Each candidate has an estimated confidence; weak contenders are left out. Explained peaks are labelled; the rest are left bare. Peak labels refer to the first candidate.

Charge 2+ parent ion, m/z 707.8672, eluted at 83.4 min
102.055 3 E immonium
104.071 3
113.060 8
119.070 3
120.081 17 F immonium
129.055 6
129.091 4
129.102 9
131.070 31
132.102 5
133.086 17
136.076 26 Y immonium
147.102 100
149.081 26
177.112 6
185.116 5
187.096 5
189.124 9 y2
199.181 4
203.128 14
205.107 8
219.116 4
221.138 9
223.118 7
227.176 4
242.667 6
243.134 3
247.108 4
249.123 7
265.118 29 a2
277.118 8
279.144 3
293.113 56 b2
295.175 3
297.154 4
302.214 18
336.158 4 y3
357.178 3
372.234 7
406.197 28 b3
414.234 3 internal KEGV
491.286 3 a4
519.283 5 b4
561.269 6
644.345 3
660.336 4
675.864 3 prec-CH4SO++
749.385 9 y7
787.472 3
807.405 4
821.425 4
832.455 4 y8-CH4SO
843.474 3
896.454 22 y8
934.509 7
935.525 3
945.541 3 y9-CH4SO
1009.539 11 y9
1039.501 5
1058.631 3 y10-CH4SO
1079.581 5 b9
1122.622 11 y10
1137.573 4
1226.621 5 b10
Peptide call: YELLFKEGVM[+15.9949]VA
Probability: 99%
Alternatives: none close
Modifications: oxidation on M10
Error: -1.1 ppm
Backbone bonds with an ion: 6 of 11
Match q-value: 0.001
Protein match: Small ribosomal subunit protein eS10 (RPS10, P46783)
Protein positions: 12-23
Taxon: Homo sapiens
Observed mass: 1413.720 Da
Residues whose order the peaks leave open: Y1-E2, K6-V9, V11-A12

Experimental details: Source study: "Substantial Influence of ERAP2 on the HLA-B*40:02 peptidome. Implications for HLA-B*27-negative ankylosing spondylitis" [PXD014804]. Sample species: Homo sapiens. The sample: strain: HMy2.C1R transfected with HLA-B*40:02; material: B lymphoblastoid cells; extract: HLA class I-bound peptides (W6/32 immunoaffinity, acid elution). Enzyme field: none; sample not digested. Spectra were acquired by HCD fragmentation; the instrument was Q Exactive.